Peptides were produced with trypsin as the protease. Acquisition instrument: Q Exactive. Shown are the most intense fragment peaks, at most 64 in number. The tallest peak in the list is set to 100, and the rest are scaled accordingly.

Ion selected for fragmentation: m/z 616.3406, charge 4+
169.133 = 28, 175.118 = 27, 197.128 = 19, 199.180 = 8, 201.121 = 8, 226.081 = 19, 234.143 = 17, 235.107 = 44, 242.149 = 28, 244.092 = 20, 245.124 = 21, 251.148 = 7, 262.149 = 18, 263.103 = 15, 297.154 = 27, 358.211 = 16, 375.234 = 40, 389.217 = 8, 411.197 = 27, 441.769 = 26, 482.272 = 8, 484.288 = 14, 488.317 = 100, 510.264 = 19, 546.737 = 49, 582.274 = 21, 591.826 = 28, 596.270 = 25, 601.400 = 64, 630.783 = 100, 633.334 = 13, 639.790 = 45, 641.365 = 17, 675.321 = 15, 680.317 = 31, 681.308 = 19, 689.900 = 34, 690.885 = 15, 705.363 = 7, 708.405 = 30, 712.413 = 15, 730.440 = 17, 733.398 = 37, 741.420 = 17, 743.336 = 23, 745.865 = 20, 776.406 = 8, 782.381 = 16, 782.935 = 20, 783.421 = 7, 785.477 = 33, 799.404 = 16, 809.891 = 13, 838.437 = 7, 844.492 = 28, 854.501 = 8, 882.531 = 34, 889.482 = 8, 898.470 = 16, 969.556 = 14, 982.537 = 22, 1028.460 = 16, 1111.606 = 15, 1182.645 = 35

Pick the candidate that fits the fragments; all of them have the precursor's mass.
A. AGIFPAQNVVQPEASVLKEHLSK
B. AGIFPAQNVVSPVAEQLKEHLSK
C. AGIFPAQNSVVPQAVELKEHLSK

Choice B, AGIFPAQNVVSPVAEQLKEHLSK. The counts of b and y ions that match are 11 for A, 15 for B and 10 for C.

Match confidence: confident, 99%
Peak identities:
y2: 234.143
y4: 484.288
y6: 741.420
y7: 854.501
y9: 1111.606
y10: 1182.645
y10++: 591.826
y11++: 641.365
y13++: 733.398
y14++: 782.935
y16++: 889.482
b3: 242.149
b4: 389.217
b8: 799.404
b9: 898.470
b8-NH3: 782.381
internal PAQ: 297.154
internal IFP: 358.211
internal PAQN: 411.197
internal PAQNV: 510.264